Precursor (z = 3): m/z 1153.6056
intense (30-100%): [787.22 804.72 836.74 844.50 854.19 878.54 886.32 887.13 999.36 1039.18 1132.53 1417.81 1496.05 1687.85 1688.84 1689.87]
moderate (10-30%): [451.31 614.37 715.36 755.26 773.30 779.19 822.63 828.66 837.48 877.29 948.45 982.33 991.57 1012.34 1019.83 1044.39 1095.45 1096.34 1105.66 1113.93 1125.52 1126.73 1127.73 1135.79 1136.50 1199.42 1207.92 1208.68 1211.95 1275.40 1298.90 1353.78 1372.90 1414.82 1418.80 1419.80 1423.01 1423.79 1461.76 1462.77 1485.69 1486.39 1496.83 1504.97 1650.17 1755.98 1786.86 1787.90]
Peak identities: none
Assignment: no confident match
Observed mass: 3457.795 Da

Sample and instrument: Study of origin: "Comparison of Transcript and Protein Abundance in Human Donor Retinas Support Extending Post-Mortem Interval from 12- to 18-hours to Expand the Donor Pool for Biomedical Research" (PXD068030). Sample origin: Homo sapiens. Recorded for this sample: material: retina (macular punch inferior to fovea); mixed in multiplex: post-mortem interval 12 h and 18 h, 7 donors; fraction: high pH fraction 33% acetonitrile. Cleavage enzyme: trypsin. Tandem mass spectra were obtained on Orbitrap Eclipse by means of CID fragmentation. Fragment tolerance: 0.5 m/z.